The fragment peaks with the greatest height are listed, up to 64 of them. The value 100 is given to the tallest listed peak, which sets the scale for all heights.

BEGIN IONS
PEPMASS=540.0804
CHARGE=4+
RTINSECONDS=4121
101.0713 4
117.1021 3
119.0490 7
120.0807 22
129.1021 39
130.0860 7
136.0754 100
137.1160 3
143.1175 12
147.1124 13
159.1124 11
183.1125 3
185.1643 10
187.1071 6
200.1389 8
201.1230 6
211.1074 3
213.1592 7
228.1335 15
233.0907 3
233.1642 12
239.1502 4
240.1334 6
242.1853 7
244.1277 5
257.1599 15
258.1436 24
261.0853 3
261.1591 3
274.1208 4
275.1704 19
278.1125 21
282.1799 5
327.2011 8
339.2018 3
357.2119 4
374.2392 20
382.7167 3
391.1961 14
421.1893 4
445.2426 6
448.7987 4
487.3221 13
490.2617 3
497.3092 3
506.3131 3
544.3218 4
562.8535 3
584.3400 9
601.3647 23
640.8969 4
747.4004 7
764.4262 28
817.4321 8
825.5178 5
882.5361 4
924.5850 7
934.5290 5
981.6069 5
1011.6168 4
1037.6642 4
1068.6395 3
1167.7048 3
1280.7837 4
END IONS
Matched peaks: 147.1124 y1 +K | 275.1704 y2 +Q | 374.2392 y3 +V | 487.3221 y4 +L | 601.3647 y5 +N | 764.4262 y6 +Y | 382.7167 y6++ | 934.5290 y8 +GI | 242.1853 b2 +LK | 825.5178 b7 | 924.5850 b8 +V | 1037.6642 b9 +I | 562.8535 b10++ +S | 1280.7837 b12 +VG | 640.8969 b12++ | 129.1021 y1-H2O | 130.0860 y1-NH3 | 257.1599 y2-H2O | 258.1436 y2-NH3 | 357.2119 y3-NH3 | 584.3400 y5-NH3 | 747.4004 y6-NH3 | 159.1124 SV-CO internal | 183.1125 IS-H2O internal | 185.1643 IV-CO internal | 187.1071 SV internal | 200.1389 LN-CO internal | 201.1230 IS internal | 213.1592 IV internal | 228.1335 LN internal | 244.1277 KD internal | 278.1125 YN internal | 327.2011 NLV internal | 391.1961 IYN internal | 490.2617 YNLV internal | 101.0713 immonium Q | 136.0754 immonium Y
First choice: LKLNKDIVISVGIYNLVQK
Conf.: almost certain
Lower-ranked matches: none
Molecular formula: C100H173N25O27; Calculated mass: 2156.2933 Da; Error: -0.4 ppm; Bond coverage: 13 of 18; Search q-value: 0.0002; Protein's organism: Homo sapiens; Measured neutral mass: 2156.292 Da

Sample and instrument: The sample material stems from Homo sapiens. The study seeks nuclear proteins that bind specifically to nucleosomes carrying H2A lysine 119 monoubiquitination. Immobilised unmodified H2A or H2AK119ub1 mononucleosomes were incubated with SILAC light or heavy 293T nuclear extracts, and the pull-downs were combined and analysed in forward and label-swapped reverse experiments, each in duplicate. Recorded for this sample: strain: HEK293T; material: nuclear extract pull-down; extract: mononucleosome pull-down, in-gel digest; bait: H2AK119ub1 mononucleosome and unmodified H2A mononucleosome mixed. Proteolysis: trypsin. Mass spectrometer: Q Exactive. Fragmentation method: HCD.